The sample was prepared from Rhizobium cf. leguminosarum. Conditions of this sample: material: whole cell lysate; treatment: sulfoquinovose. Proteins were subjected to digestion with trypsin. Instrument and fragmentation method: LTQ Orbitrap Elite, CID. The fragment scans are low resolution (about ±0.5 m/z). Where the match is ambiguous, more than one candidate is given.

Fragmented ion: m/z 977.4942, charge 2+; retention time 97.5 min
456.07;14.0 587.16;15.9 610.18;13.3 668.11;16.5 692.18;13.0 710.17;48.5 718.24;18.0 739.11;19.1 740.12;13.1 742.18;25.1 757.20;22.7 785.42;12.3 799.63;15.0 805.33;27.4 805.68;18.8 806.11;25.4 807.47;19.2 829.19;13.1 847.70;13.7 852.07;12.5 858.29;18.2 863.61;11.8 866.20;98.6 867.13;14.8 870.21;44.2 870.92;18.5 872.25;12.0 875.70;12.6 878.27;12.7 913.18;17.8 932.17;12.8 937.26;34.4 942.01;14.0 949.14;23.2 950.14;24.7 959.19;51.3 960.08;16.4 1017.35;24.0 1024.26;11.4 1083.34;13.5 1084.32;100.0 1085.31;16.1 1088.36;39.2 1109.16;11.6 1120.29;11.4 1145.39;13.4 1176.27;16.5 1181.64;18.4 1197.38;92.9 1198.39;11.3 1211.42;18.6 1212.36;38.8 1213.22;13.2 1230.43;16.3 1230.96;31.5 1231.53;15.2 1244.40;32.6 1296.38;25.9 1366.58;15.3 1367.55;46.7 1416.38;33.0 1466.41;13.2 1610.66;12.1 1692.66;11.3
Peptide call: TEEQVAVIFAGVN(deam)GYLDK [0.95]
Modified residues: deamidation on N13
Molecular formula: C88H136N20O30
Mass error: +0.4 ppm
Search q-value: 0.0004
Measured neutral mass: 1952.974 Da
Assigned peaks: [(587.16, "b5+"), (692.18, "y6-H2O+"), (710.17, "y6+"), (739.11, "b7-H2O+"), (757.20, "b7+"), (866.20, "y8+"), (867.13, "y8+ M+1"), (870.21, "b8+"), (937.26, "y9+"), (1017.35, "b9+"), (1084.32, "y10+"), (1085.31, "y10+ M+1"), (1088.36, "b10+"), (1145.39, "b11+"), (1197.38, "y11+"), (1198.39, "y11+ M+1"), (1244.40, "b12+"), (1296.38, "y12+"), (1367.55, "y13+"), (1416.38, "b14+"), (1692.66, "b16+")]